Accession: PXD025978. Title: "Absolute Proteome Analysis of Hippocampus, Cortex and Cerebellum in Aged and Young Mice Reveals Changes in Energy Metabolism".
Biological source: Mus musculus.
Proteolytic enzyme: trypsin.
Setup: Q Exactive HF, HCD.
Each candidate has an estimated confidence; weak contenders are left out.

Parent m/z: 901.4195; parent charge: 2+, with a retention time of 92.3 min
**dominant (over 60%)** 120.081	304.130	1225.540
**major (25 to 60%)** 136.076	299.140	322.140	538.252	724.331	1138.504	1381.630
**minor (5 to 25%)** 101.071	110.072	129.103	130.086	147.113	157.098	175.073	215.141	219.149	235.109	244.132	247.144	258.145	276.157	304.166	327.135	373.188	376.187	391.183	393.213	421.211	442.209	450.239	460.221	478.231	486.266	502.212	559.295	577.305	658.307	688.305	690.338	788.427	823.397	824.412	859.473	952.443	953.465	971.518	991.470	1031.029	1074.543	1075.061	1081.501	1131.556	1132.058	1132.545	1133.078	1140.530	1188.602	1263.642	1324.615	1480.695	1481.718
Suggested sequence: SSFVGVSGEEVWFDEK
Chance of being right: 0.99
Monoisotopic mass: 1800.8206 Da
Mass error: +2.1 ppm
Matched intensity: 70%
From protein: Metabotropic glutamate receptor 1 (Grm1, P97772)
Measured neutral mass: 1800.824 Da
Explained peaks:
120.081: imm F
129.103: y1-H2O
130.086: y1-NH3
147.113: y1
157.098: internal VG
175.073: b2
219.149: internal FV-CO
235.109: internal SF
244.132: internal GVS
247.144: internal FV
258.145: y2-H2O
276.157: y2
304.130: b3-H2O
304.166: internal FVG
322.140: b3
391.183: y3
393.213: a4
421.211: b4
450.239: a5
460.221: b5-H2O
478.231: b5
538.252: y4
559.295: b6-H2O
577.305: b6
724.331: y5
823.397: y6
952.443: y7
1081.501: y8
1138.504: y9
1225.540: y10
1324.615: y11
1381.630: y12
1480.695: y13